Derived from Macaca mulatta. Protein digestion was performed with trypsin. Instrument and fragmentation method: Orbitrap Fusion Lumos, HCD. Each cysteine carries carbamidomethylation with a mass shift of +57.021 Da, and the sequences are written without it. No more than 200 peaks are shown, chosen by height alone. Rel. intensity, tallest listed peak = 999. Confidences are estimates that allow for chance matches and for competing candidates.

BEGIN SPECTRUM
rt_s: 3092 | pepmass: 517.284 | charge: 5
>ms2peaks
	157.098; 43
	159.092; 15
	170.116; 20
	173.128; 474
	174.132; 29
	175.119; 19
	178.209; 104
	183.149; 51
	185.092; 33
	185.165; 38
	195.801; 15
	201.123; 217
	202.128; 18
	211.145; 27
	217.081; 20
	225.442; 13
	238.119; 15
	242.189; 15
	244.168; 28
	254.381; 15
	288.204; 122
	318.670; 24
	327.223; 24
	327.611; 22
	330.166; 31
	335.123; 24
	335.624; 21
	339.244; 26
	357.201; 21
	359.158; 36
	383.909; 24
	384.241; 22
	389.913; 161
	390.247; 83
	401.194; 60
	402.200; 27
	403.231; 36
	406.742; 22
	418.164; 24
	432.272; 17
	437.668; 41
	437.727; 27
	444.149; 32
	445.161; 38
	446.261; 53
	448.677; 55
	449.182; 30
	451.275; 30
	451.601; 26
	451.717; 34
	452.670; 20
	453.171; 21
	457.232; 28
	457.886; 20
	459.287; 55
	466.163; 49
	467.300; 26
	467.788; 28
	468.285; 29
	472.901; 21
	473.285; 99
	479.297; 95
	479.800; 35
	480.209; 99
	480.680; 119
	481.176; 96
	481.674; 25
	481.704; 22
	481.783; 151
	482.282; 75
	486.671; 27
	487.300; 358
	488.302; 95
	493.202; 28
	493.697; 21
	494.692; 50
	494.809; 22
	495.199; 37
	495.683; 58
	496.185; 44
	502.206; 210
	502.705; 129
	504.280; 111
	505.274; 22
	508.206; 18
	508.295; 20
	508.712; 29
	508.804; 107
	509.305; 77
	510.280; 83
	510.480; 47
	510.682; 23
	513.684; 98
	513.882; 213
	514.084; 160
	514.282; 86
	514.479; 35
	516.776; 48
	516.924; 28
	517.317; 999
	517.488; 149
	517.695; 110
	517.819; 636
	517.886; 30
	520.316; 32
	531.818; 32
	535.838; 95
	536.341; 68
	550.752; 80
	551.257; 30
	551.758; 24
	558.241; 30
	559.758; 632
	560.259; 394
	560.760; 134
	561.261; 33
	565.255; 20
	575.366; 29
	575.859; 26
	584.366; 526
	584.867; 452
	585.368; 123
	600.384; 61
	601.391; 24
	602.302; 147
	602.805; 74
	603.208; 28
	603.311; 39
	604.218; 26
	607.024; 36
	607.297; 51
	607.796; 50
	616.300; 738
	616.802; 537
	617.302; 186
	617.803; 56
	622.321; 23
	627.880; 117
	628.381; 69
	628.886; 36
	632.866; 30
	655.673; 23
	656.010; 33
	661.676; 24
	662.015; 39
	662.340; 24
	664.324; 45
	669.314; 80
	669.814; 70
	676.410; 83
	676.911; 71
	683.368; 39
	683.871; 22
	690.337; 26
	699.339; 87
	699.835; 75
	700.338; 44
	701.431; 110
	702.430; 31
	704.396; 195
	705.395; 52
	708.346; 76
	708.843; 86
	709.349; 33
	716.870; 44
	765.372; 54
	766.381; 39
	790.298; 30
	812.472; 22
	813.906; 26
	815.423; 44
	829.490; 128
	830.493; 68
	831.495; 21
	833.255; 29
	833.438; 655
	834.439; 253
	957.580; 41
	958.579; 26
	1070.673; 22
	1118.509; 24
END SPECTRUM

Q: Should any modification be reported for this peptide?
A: No modifications to list.

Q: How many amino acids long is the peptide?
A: Residues: 22.

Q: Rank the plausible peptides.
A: FRCTVTHTDLPSPLKQTISRPK, firm, 99%

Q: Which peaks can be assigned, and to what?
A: int. PS-CO = 157.10, int. TV-CO = 173.13, int. TV-CO isotope = 174.13, int. LP-CO = 183.15, int. PS = 185.09, int. TV = 201.12, int. TV isotope = 202.13, int. LP = 211.15, int. TD = 217.08, int. LK = 242.19, y2 = 244.17, int. TDL = 330.17, y10+++ = 389.91, y10+++ isotope = 390.25, y7-NH3++ = 406.74, y12+++ = 451.28, b7++ = 451.72, int. PLKQ = 467.30, y8++ = 479.30, y8++ isotope = 479.80, y4 = 487.30, y4 isotope = 488.30, parent-H2O^5 = 513.68, parent-NH3^5 = 513.88, parent-NH3^5 isotope = 514.08, parent-NH3^5 2nd isotope = 514.28, parent-NH3^5 3rd isotope = 514.48, y9++ = 535.84, y9++ isotope = 536.34, b9-H2O++ = 550.75, b9-H2O++ isotope = 551.26, b9-H2O++ 2nd isotope = 551.76, b9++ = 559.76, b9++ isotope = 560.26, b9++ 2nd isotope = 560.76, b9++ 3rd isotope = 561.26, b4 = 565.26, y10-H2O++ = 575.37, y10-NH3++ = 575.86, y10++ = 584.37, y10++ isotope = 584.87, y10++ 2nd isotope = 585.37, y5 = 600.38, y5 isotope = 601.39, b10-H2O++ = 607.30, b10-H2O++ isotope = 607.80, b10++ = 616.30, b10++ isotope = 616.80, b10++ 2nd isotope = 617.30, b10++ 3rd isotope = 617.80, y11++ = 627.88, y11++ isotope = 628.38, y11++ 2nd isotope = 628.89, b17+++ = 661.68, b17+++ isotope = 662.02, b5 = 664.32, y12++ = 676.41, y12++ isotope = 676.91, b12-H2O++ = 699.34, b12-H2O++ isotope = 699.84, b12-H2O++ 2nd isotope = 700.34, y6 = 701.43, y6 isotope = 702.43, b12++ = 708.35, b12++ isotope = 708.84, b12++ 2nd isotope = 709.35, b6 = 765.37, b6 isotope = 766.38, y7-NH3 = 812.47, y7 = 829.49, y7 isotope = 830.49, y7 2nd isotope = 831.50, y8 = 957.58, y8 isotope = 958.58, y9 = 1070.67, b9 = 1118.51